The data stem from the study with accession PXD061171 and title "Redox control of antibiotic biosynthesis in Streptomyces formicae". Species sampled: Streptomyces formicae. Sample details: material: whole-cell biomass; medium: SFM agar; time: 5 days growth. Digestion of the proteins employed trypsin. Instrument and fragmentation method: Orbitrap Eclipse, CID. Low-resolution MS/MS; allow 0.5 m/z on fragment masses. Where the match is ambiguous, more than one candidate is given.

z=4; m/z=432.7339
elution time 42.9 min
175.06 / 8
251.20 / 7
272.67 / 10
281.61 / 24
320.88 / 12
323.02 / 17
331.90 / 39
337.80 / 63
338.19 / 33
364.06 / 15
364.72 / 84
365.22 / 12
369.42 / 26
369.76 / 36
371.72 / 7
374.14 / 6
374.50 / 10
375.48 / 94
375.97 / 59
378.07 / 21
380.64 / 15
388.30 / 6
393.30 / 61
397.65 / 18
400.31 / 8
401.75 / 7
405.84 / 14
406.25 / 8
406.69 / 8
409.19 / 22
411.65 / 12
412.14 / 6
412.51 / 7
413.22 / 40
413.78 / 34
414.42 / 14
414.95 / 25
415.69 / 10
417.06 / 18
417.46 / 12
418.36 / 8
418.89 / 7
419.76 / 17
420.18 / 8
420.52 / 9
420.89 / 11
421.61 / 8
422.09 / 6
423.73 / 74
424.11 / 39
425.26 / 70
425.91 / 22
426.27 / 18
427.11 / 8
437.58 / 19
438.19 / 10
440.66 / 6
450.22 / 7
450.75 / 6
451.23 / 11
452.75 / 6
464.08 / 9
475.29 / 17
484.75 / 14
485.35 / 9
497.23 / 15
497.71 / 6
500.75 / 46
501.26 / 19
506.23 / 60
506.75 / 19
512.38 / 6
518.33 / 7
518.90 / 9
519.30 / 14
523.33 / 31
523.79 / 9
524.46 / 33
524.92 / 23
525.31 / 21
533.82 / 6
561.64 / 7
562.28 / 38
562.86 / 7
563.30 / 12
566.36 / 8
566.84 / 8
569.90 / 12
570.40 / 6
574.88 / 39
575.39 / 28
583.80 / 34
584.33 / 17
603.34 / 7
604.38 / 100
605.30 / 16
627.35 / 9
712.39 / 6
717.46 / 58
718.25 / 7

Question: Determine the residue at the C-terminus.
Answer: That is arginine (R).

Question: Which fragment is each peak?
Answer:
m/z 175.06: y1 +R
m/z 338.19: y2 +Y
m/z 425.26: y3 +S
m/z 562.28: y4 +H
m/z 380.64: y6++ +PT
m/z 409.19: y7++ +G
m/z 506.23: y9++ +HG
m/z 562.86: y10++ +L
m/z 627.35: y11++ +E
m/z 475.29: b2 +(+304.21)-AV
m/z 604.38: b3 +E
m/z 717.46: b4 +L
m/z 484.75: b7++ +HGG
m/z 583.80: b9++ +PT
m/z 605.30: b3 isotope

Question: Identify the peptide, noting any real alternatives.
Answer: (+304.21)-AVELHGGPTHSYR [99%]

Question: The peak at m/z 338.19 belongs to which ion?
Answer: m/z 338.19 is due to y2, that is, the last 2 residues (YR), charge 1+.

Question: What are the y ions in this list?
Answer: y1, y2, y3, y4, y6, y7, y9, y10 and y11.

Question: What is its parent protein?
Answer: Siderophore biosynthesis non-ribosomal peptide synthetase modules, Bacillibactin synthetase component F (KY5_0303c, A0A291Q0R2), residues 485 to 497.

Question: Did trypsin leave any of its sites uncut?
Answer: Missed sites: 0.